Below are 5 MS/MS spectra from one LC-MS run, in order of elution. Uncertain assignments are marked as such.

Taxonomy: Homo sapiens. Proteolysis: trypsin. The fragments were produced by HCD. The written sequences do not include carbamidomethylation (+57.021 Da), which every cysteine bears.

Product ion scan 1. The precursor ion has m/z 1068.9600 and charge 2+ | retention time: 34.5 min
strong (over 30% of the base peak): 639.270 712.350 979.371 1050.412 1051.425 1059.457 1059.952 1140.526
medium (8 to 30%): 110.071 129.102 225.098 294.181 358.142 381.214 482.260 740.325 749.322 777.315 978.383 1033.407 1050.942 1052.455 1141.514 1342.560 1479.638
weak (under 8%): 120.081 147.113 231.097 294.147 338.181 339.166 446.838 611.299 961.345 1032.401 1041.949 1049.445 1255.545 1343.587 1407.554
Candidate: QNLEGDHSDAPMETETSFK isolated at M+1
Confidence: 90%
Mods: none
Observed mass: 2135.905 Da (M+1 peak)
Assignments: imm. H = 110.071 | imm. F = 120.081 | y1-H2O = 129.102 | y1 = 147.113 | b2-H2O = 225.098 | int ET = 231.097 | y2 = 294.181 | b3-H2O = 338.181 | b3-NH3 = 339.166 | int PME = 358.142 | y3 = 381.214 | y4 = 482.260 | y5 = 611.299 | b6-H2O = 639.270 | y6 = 712.350 | y13 2+ = 740.325 | b7-NH3 = 777.315 | b9-H2O = 978.383 | b9-NH3 = 979.371 | b10-NH3 = 1050.412 | y9-NH3 = 1052.455 | parent-H2O 2+ = 1059.457 | parent-NH3 2+ = 1059.952 | y10 = 1140.526 | y11 = 1255.545 | b13-NH3 = 1407.554 | y13 = 1479.638

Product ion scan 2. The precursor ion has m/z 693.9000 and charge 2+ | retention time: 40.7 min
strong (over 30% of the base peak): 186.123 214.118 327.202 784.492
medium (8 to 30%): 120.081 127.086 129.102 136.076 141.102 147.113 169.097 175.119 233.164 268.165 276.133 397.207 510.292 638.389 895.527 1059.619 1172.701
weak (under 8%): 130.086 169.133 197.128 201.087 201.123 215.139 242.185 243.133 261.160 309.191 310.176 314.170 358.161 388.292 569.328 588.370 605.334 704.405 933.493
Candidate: NVIFQPVAELKK isolated at M+1
Confidence: 90%
Mods: none
Observed mass: 1385.785 Da (M+1 peak)
Assignments: imm. F = 120.081 | y1-H2O = 129.102 | y1-NH3 = 130.086 | y1 = 147.113 | int PV-CO = 169.133 | a2 = 186.123 | int PV = 197.128 | int AE = 201.087 | b2 = 214.118 | int EL-CO = 215.139 | int IF-CO = 233.164 | int LK = 242.185 | int EL = 243.133 | int IF = 261.160 | int PVA = 268.165 | int FQ = 276.133 | b3-H2O = 309.191 | b3-NH3 = 310.176 | int AEL = 314.170 | b3 = 327.202 | y3 = 388.292 | int PVAE = 397.207 | int PVAEL = 510.292 | y5 = 588.370 | int PVAELK = 638.389 | y7 = 784.492 | y8-NH3 = 895.527 | y9 = 1059.619 | y10 = 1172.701

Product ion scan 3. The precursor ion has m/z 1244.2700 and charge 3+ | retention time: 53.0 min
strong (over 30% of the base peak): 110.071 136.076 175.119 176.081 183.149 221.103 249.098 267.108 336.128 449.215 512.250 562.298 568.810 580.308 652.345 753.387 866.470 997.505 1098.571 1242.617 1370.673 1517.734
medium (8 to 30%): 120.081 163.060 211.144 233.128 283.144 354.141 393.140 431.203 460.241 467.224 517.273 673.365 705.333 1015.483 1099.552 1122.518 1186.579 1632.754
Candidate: EHSLIKPYQGVGSSSMPLWDFQGSTMLTSQYVR isolated at M+1
Confidence: 85%
Lower-ranked matches: other (15%)
Mods: none
Observed mass: 3729.788 Da (M+1 peak)
Assignments: imm. H = 110.071 | imm. F = 120.081 | imm. Y = 136.076 | y1 = 175.119 | int PL-CO = 183.149 | int PL = 211.144 | b2-H2O = 249.098 | b2 = 267.108 | b3-H2O = 336.128 | b3 = 354.141 | int SSSM = 393.140 | b4-H2O = 449.215 | b4 = 467.224 | int PLWD = 512.250 | int KPYQ = 517.273 | b5-H2O = 562.298 | b5 = 580.308 | y5 = 652.345 | y6 = 753.387 | y7 = 866.470 | y8 = 997.505 | y9 = 1098.571 | y11 = 1242.617 | y12 = 1370.673 | y13 = 1517.734 | y14 = 1632.754

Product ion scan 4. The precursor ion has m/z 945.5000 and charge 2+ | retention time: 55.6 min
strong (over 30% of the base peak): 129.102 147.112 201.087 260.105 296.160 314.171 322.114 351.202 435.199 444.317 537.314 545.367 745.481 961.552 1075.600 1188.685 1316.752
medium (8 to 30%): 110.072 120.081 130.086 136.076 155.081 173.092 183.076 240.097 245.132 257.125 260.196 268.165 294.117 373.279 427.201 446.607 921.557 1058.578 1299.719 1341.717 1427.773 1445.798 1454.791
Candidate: EALMQQLNSESLTALLK isolated at M+1
Confidence: 50%
Lower-ranked matches: EALMQ[+0.9840]QLNSESLTALLK (35%)
Either deamidation, or the instrument picked a heavier isotope.
Observed mass: 1888.985 Da (M+1 peak)
Assignments, assuming the first: y1-H2O = 129.102 | y1-NH3 = 130.086 | y1 = 147.112 | a2 = 173.092 | b2-H2O = 183.076 | b2 = 201.087 | int LM = 245.132 | int QQ = 257.125 | int MQ = 260.105 | y2 = 260.196 | b3-H2O = 296.160 | b3 = 314.171 | y3 = 373.279 | b4-H2O = 427.201 | y4 = 444.317 | y5 = 545.367 | y7 = 745.481 | y9 = 961.552 | y10-NH3 = 1058.578 | y10 = 1075.600 | y11 = 1188.685 | y12-NH3 = 1299.719 | y12 = 1316.752 | y13-NH3 = 1427.773

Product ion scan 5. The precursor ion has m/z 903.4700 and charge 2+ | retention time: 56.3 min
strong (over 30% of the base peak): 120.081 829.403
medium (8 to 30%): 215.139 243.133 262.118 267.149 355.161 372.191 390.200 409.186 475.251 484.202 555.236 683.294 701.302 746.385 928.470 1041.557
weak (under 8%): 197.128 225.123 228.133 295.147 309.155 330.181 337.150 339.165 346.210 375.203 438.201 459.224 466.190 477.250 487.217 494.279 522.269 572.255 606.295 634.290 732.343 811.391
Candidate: EIFFN[+0.9840]ILVPGAEEAQK
Confidence: 55%
Lower-ranked matches: EIFFNILVPGAEEAQK isolated at M+1 (45%)
Either deamidation, or the instrument picked a heavier isotope.
Observed mass: 1804.925 Da
Assignments, assuming the first: imm. F = 120.081 | int VP = 197.128 | a2 = 215.139 | b2-H2O = 225.123 | b2 = 243.133 | y3 = 346.210 | int PGAE = 355.161 | b3-H2O = 372.191 | b3 = 390.200 | y4 = 475.251 | int PGAEE = 484.202 | int PGAEEA = 555.236 | b5-H2O = 634.290 | y7 = 732.343 | y8-H2O = 811.391 | y8 = 829.403 | y9 = 928.470 | y10 = 1041.557